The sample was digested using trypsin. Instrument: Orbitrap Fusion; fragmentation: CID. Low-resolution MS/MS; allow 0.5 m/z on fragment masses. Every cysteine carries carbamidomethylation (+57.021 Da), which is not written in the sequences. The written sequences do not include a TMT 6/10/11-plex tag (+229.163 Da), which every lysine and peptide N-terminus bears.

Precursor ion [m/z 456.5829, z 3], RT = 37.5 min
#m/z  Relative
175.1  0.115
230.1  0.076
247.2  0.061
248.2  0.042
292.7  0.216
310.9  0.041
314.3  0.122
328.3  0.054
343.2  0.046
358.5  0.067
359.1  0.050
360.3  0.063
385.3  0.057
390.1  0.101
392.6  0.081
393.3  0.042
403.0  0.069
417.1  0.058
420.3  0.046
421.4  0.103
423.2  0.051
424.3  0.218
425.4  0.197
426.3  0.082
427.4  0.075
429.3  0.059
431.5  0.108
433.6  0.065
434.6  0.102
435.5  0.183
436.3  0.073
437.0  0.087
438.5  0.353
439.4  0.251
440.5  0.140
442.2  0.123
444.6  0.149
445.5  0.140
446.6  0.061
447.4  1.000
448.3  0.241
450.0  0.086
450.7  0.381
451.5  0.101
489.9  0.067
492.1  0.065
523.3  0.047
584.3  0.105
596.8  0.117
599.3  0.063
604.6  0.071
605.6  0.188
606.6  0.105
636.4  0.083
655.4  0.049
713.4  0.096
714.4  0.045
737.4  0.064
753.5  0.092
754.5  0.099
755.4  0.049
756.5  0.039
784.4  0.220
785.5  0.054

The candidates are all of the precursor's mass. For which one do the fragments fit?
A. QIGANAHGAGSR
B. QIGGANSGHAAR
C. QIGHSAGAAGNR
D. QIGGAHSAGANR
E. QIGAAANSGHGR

A
The b and y ion matches total 15 for A, 5 for B, 6 for C, 8 for D and 8 for E.

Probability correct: 99%
Annotated peaks:
mz,ion
175.1,y1 +R
390.1,y4 +AGS
447.4,y5 +G
584.3,y6 +H
292.7,y6++
655.4,y7 +A
328.3,y7++
385.3,y8++ +N
599.3,b4
713.4,b5 +N
784.4,b6 +A
392.6,b6++
489.9,b8++ +HG
429.3,y5-H2O
450.7,parent-H2O+++
448.3,y5 isotope
714.4,b5 isotope
785.5,b6 isotope